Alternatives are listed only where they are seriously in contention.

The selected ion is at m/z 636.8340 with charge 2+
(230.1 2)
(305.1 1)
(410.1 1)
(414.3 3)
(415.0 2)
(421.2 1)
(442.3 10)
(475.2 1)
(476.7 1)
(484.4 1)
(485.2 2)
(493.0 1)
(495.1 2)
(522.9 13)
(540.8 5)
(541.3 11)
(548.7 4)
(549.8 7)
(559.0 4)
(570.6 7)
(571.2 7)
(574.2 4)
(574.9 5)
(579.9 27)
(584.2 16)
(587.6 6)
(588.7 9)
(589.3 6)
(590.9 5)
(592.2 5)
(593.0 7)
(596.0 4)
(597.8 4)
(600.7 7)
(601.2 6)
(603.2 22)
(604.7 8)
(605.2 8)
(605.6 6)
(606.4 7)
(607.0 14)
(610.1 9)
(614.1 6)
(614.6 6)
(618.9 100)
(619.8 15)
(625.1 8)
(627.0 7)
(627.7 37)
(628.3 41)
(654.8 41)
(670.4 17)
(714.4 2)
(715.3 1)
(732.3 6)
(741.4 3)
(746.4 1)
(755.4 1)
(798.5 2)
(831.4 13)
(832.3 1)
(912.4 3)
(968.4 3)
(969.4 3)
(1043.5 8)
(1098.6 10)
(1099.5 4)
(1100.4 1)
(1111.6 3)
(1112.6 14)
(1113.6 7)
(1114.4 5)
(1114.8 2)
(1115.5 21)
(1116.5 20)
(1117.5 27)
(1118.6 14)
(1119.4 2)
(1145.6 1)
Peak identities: y6+ at 603.2, y7+ at 732.3, y8+ at 831.4, b1+ at 442.3, b2+ at 541.3, b3+ at 670.4, b4+ at 741.4, b6+ at 912.4, b8+ at 1098.6, a1+ at 414.3, p-H2O++ at 628.3, y8+ isotope at 832.3, b8+ isotope at 1099.5
First choice: [TMTpro]-HVEAGNGER - 0.99
PTMs: a TMTpro tag on the N-terminus
Theoretical neutral mass: 1271.6543 Da
Precursor mass error: -0.7 ppm
Bonds covered: 6 of 8
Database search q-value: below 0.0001
Taxon: Streptomyces formicae
Measured neutral mass: 1271.653 Da
Order not fixed by the main ion series: G5-N6, G7-E8

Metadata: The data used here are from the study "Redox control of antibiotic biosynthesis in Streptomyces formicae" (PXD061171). Species of origin: Streptomyces formicae. Conditions of this sample: material: whole-cell biomass; medium: SFM agar; time: 5 days growth. enzyme=trypsin. The fragmentation method was CID, and the measurements were made on Orbitrap Eclipse. Fragment m/z values are accurate only to about 0.5.